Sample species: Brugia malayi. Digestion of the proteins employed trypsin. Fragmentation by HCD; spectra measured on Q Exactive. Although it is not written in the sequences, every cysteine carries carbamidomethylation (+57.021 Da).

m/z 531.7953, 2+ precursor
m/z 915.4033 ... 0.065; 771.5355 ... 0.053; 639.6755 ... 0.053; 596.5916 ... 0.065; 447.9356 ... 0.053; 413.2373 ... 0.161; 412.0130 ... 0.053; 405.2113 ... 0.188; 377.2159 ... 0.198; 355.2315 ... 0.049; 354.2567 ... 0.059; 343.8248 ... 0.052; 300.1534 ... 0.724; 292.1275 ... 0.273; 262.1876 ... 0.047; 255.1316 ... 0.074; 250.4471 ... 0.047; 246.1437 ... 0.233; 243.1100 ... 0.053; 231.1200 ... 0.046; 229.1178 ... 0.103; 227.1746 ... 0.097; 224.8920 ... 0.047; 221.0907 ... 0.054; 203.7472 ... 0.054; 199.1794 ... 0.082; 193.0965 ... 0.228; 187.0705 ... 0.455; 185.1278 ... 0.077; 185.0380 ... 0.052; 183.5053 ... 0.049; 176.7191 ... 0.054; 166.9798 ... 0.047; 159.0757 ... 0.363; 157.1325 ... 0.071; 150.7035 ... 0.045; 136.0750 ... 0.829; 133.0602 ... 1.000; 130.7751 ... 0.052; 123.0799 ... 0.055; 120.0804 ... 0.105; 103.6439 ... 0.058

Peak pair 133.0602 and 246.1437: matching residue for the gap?
For a gap of 113.0835, the match is leucine or isoleucine (L/I), with residue mass 113.0841.

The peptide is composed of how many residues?
Residues: 10.

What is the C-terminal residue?
N, that is, asparagine.

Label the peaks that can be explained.
133.0602 -> y1 | 136.0750 -> imm. Y | 157.1325 -> internal AL-CO | 159.0757 -> a2 | 185.1278 -> internal AL | 187.0705 -> b2 | 193.0965 -> internal GY-CO | 199.1794 -> internal LL-CO | 221.0907 -> internal GY | 227.1746 -> internal LL | 229.1178 -> y2-NH3 | 246.1437 -> y2 | 292.1275 -> internal AGY | 300.1534 -> b3 | 355.2315 -> internal LLAG | 405.2113 -> internal LAGY | 413.2373 -> b4

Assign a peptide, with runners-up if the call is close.
DALLLAGYLN, 0.99

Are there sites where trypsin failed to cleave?
The peptide contains none.

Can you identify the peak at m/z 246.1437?
You are looking at y2 at m/z 246.1437, which corresponds to the last 2 residues (LN), charge 1+.